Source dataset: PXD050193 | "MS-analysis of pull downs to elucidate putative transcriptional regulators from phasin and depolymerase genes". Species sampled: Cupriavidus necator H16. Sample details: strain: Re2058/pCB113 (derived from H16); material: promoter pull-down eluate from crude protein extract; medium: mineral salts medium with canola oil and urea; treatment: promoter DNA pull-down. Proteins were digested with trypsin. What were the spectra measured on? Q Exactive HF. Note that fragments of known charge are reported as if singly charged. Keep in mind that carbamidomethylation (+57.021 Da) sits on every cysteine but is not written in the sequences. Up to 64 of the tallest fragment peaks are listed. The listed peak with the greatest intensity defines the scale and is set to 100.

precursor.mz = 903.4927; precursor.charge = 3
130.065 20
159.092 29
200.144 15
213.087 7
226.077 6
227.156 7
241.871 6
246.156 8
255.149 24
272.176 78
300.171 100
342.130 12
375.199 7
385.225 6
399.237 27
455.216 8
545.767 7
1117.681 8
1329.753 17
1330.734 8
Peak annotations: 246.156 = y2 +AR | 375.199 = y3 +E | 1117.681 = y9 | 1329.753 = y11 +PD | 300.171 = b2 +WL | 399.237 = b3 +V | 272.176 = a2 | 213.087 = internal PD | 342.130 = internal PDE | 455.216 = internal PDEL | 159.092 = imm. W
Assignment: WLVVPDELGLQEPDKQILLFEAR - strong
Modified residues: none | Elemental formula: C126H198N30O36 | Calculated mass: 2707.4585 Da | Share of listed intensity explained: 75% | Backbone bonds with an ion: 6 of 22 | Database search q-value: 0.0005 | Neutral mass: 2707.456 Da